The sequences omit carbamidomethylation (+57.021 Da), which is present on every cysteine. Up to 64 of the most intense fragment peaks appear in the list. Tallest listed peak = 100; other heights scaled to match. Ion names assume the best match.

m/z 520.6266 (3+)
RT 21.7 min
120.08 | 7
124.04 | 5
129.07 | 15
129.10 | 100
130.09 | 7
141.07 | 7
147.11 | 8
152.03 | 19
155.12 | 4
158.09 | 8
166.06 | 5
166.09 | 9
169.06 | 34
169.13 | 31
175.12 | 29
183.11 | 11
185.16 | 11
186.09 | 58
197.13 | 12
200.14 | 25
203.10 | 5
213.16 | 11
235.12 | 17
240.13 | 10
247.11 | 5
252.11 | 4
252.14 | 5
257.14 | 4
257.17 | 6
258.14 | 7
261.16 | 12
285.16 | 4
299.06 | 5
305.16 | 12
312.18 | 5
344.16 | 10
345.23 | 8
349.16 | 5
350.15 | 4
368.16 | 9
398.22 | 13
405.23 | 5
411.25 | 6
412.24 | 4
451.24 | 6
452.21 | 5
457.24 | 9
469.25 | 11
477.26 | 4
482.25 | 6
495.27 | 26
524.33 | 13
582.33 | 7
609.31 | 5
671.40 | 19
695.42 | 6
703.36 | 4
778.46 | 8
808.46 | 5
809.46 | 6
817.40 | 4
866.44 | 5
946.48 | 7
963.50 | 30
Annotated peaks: y1+ 147.11 | y2+ 261.16 | y3+ 398.22 | y4+ 495.27 | y5+ 609.31 | y5++ 305.16 | y8+ 866.44 | y9+ 963.50 | y9++ 482.25 | b2+ 186.09 | b3+ 285.16 | y1-H2O+ 129.10 | y1-NH3+ 130.09 | y9-NH3+ 946.48 | b2-NH3+ 169.06 | a2+ 158.09 | internal GSI-H2O 240.13 | internal GSI 258.14 | internal NPH 349.16
Suggested sequence: GQVLAKPGSINPHNK (prob. 99%)
Modifications: none
Precursor mass error: -0.0 ppm
Intensity explained: 47%
Bonds covered: 9 of 14
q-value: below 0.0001
Measured neutral mass: 1558.858 Da
Order not fixed by the main ion series: G1-Q2, L4-K6, G8-I10
Likely also present: TEHFIVHR, charge 2, m/z 519.78; its peaks: y1+ 175.12 | y2+ 312.18 | b3+ 368.16 | y3+ 411.25 | y4+ 524.33 | y5+ 671.40 | y6+ 808.46

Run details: Species listed for the study: Candida albicans and Proteus mirabilis HI4320. Recorded for this sample: strain: HI4320; medium: KBM cell culture medium; treatment: none (unconditioned medium); time: 5 h. The peptides result from digestion with trypsin. Mass spectrometer: Q Exactive HF.